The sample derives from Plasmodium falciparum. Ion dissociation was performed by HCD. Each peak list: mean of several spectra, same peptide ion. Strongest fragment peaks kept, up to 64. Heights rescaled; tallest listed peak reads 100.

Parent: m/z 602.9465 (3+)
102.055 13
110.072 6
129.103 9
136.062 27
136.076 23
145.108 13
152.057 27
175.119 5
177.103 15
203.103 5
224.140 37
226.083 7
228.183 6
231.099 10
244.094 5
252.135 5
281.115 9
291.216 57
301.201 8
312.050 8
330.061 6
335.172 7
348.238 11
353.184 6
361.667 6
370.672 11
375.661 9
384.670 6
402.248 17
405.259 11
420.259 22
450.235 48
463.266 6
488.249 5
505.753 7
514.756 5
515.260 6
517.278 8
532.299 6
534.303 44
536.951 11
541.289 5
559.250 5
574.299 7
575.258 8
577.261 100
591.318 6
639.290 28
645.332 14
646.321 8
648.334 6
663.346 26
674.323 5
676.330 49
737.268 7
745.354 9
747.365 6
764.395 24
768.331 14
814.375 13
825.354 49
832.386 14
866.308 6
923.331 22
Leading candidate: [+144.1021]-TESDVSS[+79.9663]LTENEK[+144.1021] (0.50); else [+144.1021]-TESDVS[+79.9663]SLTENEK[+144.1021] (0.45)
The fragments leave the site open.
Marked peaks under the best match: 291.216 = y1 +K[+144.1021] | 420.259 = y2 +E | 534.303 = y3 +N | 663.346 = y4 +E | 764.395 = y5 +T | 577.261 = b4 | 676.330 = b5 +V | 402.248 = y2-H2O | 517.278 = y3-NH3 | 645.332 = y4-H2O | 646.321 = y4-NH3 | 747.365 = y5-NH3 | 559.250 = b4-H2O | 745.354 = b6-H2O | 832.386 = b7-H3PO4 | 648.334 = a5 | 203.103 = internal-TE-CO | 226.083 = internal-EN-H2O | 231.099 = internal-TE | 244.094 = internal-EN | 102.055 = Imm-E | 145.108 = intact tag